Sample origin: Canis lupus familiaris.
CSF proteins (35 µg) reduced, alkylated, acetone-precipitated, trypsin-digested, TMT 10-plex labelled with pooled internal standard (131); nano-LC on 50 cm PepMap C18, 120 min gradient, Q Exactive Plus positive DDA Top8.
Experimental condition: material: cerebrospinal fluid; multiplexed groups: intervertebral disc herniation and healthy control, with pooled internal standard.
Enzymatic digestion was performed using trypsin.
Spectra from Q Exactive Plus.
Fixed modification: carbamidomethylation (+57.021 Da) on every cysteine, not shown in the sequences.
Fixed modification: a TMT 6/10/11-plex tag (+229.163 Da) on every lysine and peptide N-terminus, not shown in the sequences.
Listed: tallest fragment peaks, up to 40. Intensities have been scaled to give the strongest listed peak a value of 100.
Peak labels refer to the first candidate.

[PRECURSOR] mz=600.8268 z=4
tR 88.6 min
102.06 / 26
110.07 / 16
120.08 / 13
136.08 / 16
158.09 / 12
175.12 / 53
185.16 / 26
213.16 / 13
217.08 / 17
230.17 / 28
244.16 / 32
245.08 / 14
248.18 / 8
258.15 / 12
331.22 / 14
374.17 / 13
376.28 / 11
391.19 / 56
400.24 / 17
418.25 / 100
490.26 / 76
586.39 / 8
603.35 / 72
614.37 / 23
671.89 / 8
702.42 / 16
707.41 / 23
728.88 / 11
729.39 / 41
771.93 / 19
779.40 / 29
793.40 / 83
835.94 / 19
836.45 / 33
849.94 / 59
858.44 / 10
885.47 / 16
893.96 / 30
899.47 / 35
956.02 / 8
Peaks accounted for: 175.12 y1 | 391.19 y3 | 490.26 y4 | 603.35 y5 | 702.42 y6 | 671.89 y11^2+ | 707.41 y12^2+ | 771.93 y13^2+ | 836.45 y14^2+ | 893.96 y15^2+ | 331.22 b1 | 418.25 b2 | 614.37 b4 | 729.39 b5 | 858.44 b6 | 728.88 b11^2+ | 793.40 b12^2+ | 849.94 b13^2+ | 899.47 b14^2+ | 956.02 b15^2+ | 158.09 y1-NH3 | 374.17 y3-NH3 | 400.24 b2-H2O | 185.16 int LV-CO | 213.16 int LV | 217.08 int SE | 245.08 int DE | 102.06 E immonium | 230.17 intact tag
Ranked matches: {"TSPVDEEALREELVLVSER": 0.99}
Mods: only the fixed ones
Precursor error: +1.4 ppm
Backbone bonds with an ion: 14 of 18
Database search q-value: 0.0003
Neutral mass: 2399.278 Da
Order not fixed by the main ion series: P3-V4, L9-E11, S17-E18